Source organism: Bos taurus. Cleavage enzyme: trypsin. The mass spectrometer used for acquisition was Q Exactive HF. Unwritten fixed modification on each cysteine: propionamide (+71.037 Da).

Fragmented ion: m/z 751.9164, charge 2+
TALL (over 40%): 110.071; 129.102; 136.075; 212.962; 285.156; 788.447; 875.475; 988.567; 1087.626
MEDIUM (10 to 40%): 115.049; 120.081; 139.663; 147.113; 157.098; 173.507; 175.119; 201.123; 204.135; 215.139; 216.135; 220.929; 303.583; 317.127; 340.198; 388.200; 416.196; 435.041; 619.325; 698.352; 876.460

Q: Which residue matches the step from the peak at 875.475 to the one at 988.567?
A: With a residue mass of 113.084, leucine or isoleucine (L/I) matches the gap of 113.092.

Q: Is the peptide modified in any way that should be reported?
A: None to report.

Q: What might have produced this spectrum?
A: VGQMVLSGVDTVLGK
Match confidence: near certain
Not ruled out: -

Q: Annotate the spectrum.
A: 129.102 a2, 147.113 y1, 157.098 b2, 201.123 int LS, 204.135 y2, 285.156 b3, 317.127 int GQM, 388.200 a4, 416.196 b4, 698.352 b7-NH3, 788.447 y8, 875.475 y9, 988.567 y10, 1087.626 y11